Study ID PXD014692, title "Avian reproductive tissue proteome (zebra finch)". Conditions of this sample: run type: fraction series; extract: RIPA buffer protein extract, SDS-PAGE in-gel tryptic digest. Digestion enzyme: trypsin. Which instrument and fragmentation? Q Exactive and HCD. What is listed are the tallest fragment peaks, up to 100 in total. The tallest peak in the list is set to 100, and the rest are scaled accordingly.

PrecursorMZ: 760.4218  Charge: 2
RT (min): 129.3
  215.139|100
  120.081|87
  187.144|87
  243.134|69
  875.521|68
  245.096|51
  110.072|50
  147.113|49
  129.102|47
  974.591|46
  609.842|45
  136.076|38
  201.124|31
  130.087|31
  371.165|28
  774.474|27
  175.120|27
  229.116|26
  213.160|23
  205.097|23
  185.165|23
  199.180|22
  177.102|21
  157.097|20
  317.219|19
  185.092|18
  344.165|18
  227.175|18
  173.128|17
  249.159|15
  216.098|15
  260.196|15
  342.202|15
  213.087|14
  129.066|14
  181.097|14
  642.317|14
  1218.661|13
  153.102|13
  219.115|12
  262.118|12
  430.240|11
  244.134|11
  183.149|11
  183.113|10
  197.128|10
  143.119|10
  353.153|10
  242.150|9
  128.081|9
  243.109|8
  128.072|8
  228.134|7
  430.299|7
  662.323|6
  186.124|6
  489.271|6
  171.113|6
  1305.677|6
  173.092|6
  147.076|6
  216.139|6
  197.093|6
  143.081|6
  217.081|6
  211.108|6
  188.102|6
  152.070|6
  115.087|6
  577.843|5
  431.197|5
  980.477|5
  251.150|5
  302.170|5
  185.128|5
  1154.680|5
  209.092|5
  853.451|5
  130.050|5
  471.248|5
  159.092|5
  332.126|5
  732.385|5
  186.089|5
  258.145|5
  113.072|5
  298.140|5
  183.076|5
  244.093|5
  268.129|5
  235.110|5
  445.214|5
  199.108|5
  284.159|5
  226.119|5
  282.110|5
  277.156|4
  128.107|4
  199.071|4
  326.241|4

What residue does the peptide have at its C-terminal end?
K (lysine).

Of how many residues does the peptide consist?
The peptide is 15 residues long.

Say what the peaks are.
129.10 = y1-H2O+, 130.09 = y1-NH3+, 147.11 = y1+, 187.14 = a2+, 197.13 = b2-H2O+, 215.14 = b2+, 258.15 = int. VTG, 260.20 = y2+, 284.16 = b3-H2O+, 302.17 = b3+, 317.22 = y3+, 332.13 = int. SPM(ox), 344.17 = int. PM(ox)V, 430.30 = y4+, 431.20 = int. SPM(ox)V, 445.21 = int. LSPM(ox), 577.84 = y12-CH4SO++, 609.84 = y12++, 774.47 = y8+, 875.52 = y9+, 974.59 = y10+, 1154.68 = y12-CH4SO+, 1218.66 = y12+

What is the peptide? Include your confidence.
TLSPM(ox)VTGTSVLGLK, 0.99

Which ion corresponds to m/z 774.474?
The ion at m/z 774.474 is y8+, corresponding to the last 8 residues (GTSVLGLK), charge 1+.